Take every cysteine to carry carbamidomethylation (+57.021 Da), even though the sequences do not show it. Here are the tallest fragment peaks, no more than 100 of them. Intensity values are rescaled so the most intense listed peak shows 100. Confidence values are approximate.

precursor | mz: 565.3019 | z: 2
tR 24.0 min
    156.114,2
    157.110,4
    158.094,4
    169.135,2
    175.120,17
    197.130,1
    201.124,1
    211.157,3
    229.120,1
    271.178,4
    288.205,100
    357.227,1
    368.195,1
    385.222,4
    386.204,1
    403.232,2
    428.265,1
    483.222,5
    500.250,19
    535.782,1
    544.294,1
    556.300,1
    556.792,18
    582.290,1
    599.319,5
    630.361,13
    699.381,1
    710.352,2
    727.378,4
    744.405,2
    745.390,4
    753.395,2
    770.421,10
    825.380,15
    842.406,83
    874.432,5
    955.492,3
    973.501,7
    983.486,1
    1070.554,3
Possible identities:
- RVEDVQDLR - firm
Modified residues: none
Calculated mass: 1128.5887 Da
Error: +0.5 ppm
Share of listed intensity explained: 92%
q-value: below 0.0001
Marked peaks: 157.110 y1-H2O | 158.094 y1-NH3 | 175.120 y1 | 201.124 internal VE-CO | 229.120 internal VE | 271.178 y2-NH3 | 288.205 y2 | 357.227 a3 | 368.195 b3-NH3 | 385.222 b3 | 386.204 y3-NH3 | 403.232 y3 | 483.222 b4-NH3 | 500.250 b4 | 556.300 precursor-H2O^2 | 556.792 precursor-NH3^2 | 582.290 b5-NH3 | 599.319 b5 | 630.361 y5 | 699.381 a6 | 710.352 b6-NH3 | 727.378 b6 | 745.390 y6 | 825.380 b7-NH3 | 842.406 b7 | 874.432 y7 | 955.492 b8 | 973.501 y8

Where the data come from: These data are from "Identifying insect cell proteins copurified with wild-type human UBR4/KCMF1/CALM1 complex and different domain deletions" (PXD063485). Biological source: Trichoplusia ni. The sample: strain: High Five cells; material: purified recombinant human UBR4/KCMF1/CALM1 complex with copurified insect proteins; extract: HisTrap affinity and size-exclusion purification. The sample was digested using trypsin. Run on Orbitrap Exploris 480, fragmented with HCD.